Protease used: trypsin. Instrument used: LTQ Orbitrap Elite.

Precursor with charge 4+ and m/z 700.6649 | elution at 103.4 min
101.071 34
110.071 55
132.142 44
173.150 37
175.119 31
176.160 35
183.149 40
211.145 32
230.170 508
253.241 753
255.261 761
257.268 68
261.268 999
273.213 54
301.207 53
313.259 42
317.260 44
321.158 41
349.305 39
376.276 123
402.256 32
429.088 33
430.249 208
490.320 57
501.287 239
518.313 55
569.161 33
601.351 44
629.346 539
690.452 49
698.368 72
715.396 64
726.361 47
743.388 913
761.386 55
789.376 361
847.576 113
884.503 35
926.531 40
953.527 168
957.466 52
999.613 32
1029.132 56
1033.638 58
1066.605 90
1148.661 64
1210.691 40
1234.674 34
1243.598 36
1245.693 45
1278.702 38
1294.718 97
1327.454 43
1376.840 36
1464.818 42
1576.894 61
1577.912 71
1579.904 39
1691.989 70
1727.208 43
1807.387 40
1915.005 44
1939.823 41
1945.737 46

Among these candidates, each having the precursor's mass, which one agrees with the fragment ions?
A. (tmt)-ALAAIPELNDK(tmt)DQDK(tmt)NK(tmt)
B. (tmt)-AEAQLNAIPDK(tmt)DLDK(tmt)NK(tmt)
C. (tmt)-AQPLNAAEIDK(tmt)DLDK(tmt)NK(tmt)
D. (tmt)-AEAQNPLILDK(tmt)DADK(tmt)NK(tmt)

(tmt)-AEAQNPLILDK(tmt)DADK(tmt)NK(tmt), option D. b and y ions matched in the spectrum: 4 for A, 7 for B, 4 for C and 14 for D.

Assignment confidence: 99%
Fragment assignments:
* 101.071 = imm. Q
* 230.170 = cleaved tag
* 273.213 = a1
* 301.207 = b1
* 376.276 = y1
* 402.256 = a2
* 430.249 = b2
* 490.320 = y2
* 501.287 = b3
* 601.351 = a4
* 629.346 = b4
* 715.396 = a5
* 726.361 = b5-17
* 743.388 = b5
* 847.576 = y3
* 953.527 = b7
* 1029.132 = y12^2
* 1033.638 = y5
* 1066.605 = b8
* 1148.661 = y6
* 1294.718 = b10